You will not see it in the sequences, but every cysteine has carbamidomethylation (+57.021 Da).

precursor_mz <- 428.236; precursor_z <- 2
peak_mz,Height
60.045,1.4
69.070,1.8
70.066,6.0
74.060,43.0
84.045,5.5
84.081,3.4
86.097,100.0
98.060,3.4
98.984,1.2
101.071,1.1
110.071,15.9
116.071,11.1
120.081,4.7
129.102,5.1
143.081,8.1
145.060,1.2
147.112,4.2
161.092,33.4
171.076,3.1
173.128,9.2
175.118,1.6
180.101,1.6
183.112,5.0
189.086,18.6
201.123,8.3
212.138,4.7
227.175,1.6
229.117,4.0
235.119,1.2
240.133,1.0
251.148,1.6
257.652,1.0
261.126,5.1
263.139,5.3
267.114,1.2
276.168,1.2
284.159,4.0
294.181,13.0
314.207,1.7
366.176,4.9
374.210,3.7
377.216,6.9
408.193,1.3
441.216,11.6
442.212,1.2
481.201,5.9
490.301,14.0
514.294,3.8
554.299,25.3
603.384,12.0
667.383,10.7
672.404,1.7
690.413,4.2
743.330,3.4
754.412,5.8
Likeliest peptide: TSILM(ox)FK, 0.99
Elemental formula: C39H66N8O11S
Explained intensity: 78%
Bonds covered: 6 of 6
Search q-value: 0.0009
Observed mass: 854.457 Da
Order taken from the database: none
Interpreted peaks: imm L/I 86.097, a1 74.060, a2 161.092, y4 554.299, b2 189.086, y4-CH4SO 490.301, y2 294.181, y5-CH4SO 603.384, y3 441.216, y5 667.383, internal-SI-CO 173.128, internal-SI 201.123, y3-CH4SO 377.216, y6 754.412, y1-H2O 129.102, internal-LM(ox) 261.126, internal-SI-H2O 183.112, imm F 120.081, y1 147.112, y6-CH4SO 690.413, b3-H2O 284.159, internal-ILM(ox) 374.210, imm K-NH3 84.081, b2-H2O 171.076, internal-SIL 314.207, internal-IL 227.175, imm S 60.045, internal-LM(ox)F 408.193, y2-H2O 276.168

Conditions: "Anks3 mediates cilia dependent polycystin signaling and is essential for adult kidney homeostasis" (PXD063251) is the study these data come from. Sample: Mus musculus. Sample conditions: strain: Pkd1 flox/flox; Pax8rtTA; TetOCre; material: primary kidney cell culture; extract: anti-Anks3 immunoprecipitate, 75 kDa gel band. Proteins were proteolysed with trypsin. Measured on Q Exactive Plus.